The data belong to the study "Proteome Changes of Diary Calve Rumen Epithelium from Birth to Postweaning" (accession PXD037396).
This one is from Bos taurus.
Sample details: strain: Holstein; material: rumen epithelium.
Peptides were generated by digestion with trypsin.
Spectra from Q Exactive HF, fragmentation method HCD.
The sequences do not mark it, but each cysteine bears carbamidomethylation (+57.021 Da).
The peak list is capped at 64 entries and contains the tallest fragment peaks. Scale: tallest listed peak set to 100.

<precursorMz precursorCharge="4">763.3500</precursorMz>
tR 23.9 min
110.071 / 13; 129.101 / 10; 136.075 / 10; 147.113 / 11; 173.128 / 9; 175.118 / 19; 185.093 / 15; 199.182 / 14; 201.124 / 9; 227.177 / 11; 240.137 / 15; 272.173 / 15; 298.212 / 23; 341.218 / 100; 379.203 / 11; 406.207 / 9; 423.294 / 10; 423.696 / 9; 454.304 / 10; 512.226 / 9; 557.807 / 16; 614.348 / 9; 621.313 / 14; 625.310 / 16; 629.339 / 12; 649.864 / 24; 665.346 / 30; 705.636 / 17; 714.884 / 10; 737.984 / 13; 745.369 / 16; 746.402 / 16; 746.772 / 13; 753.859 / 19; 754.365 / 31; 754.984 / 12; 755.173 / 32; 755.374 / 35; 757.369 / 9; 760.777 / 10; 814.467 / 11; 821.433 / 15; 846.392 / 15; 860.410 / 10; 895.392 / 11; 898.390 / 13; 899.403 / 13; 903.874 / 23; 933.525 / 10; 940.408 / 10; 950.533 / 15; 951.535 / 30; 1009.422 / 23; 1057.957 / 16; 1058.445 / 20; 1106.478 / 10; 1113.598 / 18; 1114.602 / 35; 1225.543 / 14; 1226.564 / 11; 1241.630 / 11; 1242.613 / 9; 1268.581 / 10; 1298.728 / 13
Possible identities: {"HTCILITPPPNPCEDGHHNCAPASQAR": 0.90}
Chemical formula: C126H196N42O41S3; Calculated mass: 3049.3705 Da; Mass error: +0.1 ppm; Explained intensity: 19%; Backbone bonds with an ion: 9 of 26; From protein: Nidogen-2 (NID2, A7E306); Position in protein: 849-875; Stretches of unproven order: H1-I4, I6-T7, P10-N11, P12-N19, C20-A21, P22-A26
What each peak is: [(110.07, "immonium H"), (175.12, "y1"), (512.23, "b4"), (625.31, "b5"), (629.34, "y6"), (705.64, "y19^3+"), (737.98, "y20^3+"), (821.43, "b7-18"), (860.41, "y8"), (903.87, "y16^2+"), (1009.42, "y18^2+"), (1057.96, "y19^2+"), (1106.48, "y20^2+")]